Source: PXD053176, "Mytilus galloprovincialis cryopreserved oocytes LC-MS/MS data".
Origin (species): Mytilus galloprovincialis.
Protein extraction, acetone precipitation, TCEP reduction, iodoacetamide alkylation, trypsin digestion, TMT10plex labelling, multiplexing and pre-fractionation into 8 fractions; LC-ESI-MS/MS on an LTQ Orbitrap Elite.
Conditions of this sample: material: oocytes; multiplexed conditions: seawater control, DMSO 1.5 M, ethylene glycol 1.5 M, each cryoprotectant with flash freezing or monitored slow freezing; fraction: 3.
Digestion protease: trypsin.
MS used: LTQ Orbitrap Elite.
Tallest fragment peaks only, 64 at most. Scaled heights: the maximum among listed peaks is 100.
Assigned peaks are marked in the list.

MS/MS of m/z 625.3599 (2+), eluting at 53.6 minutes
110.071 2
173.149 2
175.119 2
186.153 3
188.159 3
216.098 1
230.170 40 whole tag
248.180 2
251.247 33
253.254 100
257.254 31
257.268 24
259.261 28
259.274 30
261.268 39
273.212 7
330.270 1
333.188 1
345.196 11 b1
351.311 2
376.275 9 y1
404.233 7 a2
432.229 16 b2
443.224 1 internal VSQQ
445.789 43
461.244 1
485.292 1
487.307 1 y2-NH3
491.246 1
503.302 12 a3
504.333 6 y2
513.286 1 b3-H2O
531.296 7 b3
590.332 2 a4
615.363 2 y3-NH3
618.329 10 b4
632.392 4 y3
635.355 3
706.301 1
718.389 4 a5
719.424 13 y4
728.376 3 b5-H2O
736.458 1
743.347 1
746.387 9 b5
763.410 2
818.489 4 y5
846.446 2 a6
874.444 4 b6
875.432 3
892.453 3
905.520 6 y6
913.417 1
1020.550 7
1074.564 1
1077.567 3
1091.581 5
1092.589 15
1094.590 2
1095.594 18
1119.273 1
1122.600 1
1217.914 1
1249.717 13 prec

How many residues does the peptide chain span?
Its length is 7 residues.

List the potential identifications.
(+229.16)-DSVSQQK(+229.16) (prob. 0.99)

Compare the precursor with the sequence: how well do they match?
From the calculated m/z, 625.3613, an error of -2.2 ppm follows.

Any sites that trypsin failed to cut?
No site was missed.